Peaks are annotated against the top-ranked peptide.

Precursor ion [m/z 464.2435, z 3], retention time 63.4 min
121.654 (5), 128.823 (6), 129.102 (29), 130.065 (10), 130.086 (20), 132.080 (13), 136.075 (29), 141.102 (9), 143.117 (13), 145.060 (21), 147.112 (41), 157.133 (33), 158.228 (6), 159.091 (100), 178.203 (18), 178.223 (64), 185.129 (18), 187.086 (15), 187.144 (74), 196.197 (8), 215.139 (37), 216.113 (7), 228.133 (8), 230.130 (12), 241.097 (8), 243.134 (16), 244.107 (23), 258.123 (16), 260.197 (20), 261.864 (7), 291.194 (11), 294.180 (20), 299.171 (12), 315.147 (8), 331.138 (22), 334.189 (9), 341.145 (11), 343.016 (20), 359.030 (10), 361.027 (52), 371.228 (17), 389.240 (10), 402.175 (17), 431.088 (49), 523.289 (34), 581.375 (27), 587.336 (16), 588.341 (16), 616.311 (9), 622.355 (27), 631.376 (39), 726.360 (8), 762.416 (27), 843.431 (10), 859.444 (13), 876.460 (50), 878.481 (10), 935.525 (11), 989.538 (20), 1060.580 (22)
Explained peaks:
147.112 y1
260.197 y2
389.240 y3
631.376 y4
762.416 y5
876.460 y6
989.538 y7
1060.580 y8
145.060 b2
331.138 b3
402.175 b4
129.102 y1-H2O
130.086 y1-NH3
371.228 y3-H2O
299.171 int ALN
315.147 int GWA
616.311 int MK[+114.0429]EL
159.091 imm. W
Candidate sequences:
#1 SGWALNMK[+114.0429]ELK 99%
Chemical formula: C61H99N17O18S
Calculated monoisotopic mass: 1389.7075 Da
Precursor error: +0.9 ppm
Backbone bonds with an ion: 9 of 10
Observed mass: 1389.709 Da
Residues whose order the peaks leave open: S1-G2

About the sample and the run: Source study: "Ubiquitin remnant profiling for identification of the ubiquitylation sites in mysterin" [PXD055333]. The analysed material came from Homo sapiens. Conditions of this sample: strain: HEK293T; material: cells; genotype: mysterin RING finger and ATPase mutant (H4014N/K2426A/K2775A) overexpression; extract: K-ε-GG ubiquitin remnant peptide enrichment. The proteins underwent trypsin digestion. Precursors were fragmented using HCD; instrument: Orbitrap Fusion Lumos.